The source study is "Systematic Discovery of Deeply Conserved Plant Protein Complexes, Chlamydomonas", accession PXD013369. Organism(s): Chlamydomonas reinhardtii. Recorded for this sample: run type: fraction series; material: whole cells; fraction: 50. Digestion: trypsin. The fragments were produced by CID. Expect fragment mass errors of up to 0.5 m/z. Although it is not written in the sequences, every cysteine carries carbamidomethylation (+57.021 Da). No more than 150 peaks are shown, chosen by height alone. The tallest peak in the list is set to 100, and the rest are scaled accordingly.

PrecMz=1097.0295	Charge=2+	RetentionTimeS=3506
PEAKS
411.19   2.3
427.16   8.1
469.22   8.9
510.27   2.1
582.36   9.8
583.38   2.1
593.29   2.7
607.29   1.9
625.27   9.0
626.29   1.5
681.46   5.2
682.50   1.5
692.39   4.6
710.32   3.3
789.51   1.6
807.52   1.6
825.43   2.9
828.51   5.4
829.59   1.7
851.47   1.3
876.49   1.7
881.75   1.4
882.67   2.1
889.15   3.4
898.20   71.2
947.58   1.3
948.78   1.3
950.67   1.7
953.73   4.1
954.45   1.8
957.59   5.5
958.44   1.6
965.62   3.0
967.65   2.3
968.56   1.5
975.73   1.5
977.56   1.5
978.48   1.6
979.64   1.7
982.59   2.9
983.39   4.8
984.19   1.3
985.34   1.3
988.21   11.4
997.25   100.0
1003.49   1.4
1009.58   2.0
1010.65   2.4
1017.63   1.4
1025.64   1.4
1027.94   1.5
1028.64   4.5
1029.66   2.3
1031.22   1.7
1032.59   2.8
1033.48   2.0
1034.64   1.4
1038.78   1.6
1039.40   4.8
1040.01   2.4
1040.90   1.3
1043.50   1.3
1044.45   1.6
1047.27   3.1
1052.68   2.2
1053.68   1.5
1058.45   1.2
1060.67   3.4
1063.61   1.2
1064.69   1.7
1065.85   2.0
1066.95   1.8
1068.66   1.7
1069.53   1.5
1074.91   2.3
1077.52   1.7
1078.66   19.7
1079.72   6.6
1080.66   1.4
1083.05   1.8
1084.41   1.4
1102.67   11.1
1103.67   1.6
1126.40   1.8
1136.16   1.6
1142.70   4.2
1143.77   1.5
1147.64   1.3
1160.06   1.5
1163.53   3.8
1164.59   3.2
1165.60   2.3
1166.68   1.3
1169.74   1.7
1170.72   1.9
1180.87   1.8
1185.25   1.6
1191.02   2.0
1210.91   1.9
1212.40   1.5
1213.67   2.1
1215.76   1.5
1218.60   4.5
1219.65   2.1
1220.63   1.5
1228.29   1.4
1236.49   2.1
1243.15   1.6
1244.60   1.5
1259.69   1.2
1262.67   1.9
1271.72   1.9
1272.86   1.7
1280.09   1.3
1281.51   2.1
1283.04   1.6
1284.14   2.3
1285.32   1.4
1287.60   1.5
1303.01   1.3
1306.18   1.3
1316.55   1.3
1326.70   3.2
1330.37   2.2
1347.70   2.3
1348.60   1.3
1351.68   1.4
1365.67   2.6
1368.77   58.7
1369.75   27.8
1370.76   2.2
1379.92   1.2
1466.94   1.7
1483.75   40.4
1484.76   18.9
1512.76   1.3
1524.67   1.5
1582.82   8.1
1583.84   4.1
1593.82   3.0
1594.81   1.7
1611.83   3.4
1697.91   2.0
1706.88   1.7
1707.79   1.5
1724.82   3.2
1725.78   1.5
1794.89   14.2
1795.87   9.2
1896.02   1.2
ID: EAPTPDVDPENAEFVIFFR, 99%
Mods: none
Elemental formula: C101H145N23O32
Theoretical neutral mass: 2192.0426 Da
Precursor mass error: +0.8 ppm
Share of listed intensity explained: 64%
Stretches of unproven order: P3-T4, P9-E10, F17-R19
Annotation:
469.22,y3
582.36,y4
681.46,y5
828.51,y6
957.59,y7
1028.64,y8
1142.70,y9
1368.77,y11
1483.75,y12
1582.82,y13
1697.91,y14
1794.89,y15
898.20,y15++
997.25,y17++
1032.59,y18++
710.32,b7
825.43,b8
1236.49,b12
1365.67,b13
1611.83,b15
1724.82,b16
1010.65,y8-H2O
988.21,y17-H2O++
593.29,b6-H2O
692.39,b7-H2O
1218.60,b12-H2O
1347.70,b13-H2O
1593.82,b15-H2O
682.50,y5 M+1
829.59,y6 M+1
958.44,y7 M+1
1029.66,y8 M+1
1143.77,y9 M+1
1369.75,y11 M+1
1484.76,y12 M+1
1725.78,b16 M+1
1795.87,y15 M+1